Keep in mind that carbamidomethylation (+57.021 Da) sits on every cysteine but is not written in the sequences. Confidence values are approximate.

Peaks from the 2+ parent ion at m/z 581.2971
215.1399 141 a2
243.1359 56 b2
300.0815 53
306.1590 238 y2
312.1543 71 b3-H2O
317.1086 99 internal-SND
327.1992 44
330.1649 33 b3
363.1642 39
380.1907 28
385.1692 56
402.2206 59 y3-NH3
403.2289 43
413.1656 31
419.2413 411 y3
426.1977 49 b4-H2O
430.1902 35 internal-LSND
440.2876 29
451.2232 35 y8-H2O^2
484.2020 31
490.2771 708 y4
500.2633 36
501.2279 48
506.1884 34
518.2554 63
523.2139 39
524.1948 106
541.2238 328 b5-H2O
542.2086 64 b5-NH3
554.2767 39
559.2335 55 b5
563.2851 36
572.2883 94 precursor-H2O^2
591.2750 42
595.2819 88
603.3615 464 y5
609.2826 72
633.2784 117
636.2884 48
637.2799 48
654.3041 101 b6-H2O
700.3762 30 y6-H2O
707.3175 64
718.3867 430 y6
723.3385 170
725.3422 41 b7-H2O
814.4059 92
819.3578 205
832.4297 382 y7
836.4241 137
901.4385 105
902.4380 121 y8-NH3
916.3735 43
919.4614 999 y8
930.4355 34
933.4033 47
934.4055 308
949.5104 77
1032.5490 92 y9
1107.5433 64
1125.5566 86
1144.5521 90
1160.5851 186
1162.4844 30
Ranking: {"ELSNDLAIMR": 0.99}
Chemical formula: C48H84N14O17S; Monoisotopic mass: 1160.5860 Da; Error: -5.4 ppm; Cleavages seen: 8 of 9; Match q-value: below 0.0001; Order taken from the database: M9-R10
Likely also present: LINWDDVER [z=2] - 403.23 -> y3; 518.26 -> y4; 633.28 -> y5; 819.36 -> y6; 933.40 -> y7

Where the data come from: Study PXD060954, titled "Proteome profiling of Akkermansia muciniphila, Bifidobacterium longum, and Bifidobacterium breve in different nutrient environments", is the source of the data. The biological source of the sample is Akkermansia muciniphila ATCC BAA-835. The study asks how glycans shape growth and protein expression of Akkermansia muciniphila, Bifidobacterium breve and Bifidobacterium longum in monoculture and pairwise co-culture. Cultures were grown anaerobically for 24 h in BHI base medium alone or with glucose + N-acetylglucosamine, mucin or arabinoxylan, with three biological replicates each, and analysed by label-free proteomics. Recorded for this sample: strain: ATCC BAA-835; treatment: monoculture; medium: BHI base medium; material: cell pellet; time: 24 h. For digestion, trypsin was used. The experiment used timsTOF Pro as its mass spectrometer.